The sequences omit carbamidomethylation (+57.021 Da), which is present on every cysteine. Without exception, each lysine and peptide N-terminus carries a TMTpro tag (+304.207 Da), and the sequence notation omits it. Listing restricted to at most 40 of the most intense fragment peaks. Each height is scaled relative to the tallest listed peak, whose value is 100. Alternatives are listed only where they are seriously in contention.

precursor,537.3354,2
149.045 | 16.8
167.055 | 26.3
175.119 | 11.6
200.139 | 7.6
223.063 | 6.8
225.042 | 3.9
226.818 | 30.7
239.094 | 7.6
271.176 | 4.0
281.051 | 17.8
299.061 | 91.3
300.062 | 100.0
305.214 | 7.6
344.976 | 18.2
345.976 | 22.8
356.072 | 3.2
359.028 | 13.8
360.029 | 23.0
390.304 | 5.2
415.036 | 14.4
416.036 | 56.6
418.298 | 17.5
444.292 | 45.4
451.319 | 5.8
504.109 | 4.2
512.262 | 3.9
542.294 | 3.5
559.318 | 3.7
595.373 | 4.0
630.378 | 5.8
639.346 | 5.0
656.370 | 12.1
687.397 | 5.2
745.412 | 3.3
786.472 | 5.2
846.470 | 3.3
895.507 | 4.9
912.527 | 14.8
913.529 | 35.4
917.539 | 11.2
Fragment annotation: y1 at 175.119; y4 at 444.292; y5 at 559.318; y6 at 656.370; b1 at 418.298; b3 at 630.378; b4 at 687.397; b5 at 786.472; y2-NH3 at 271.176; y5-NH3 at 542.294; y6-NH3 at 639.346; a1 at 390.304; whole tag at 305.214
Plausible peptides:
1. LPN(deam)GVLR (0.99)
Molecular formula: C42[13C]7H85N11[15N]2O13 | Order not fixed by the main ion series: none

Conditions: Digestion enzyme: trypsin. Instrument = Orbitrap Fusion Lumos.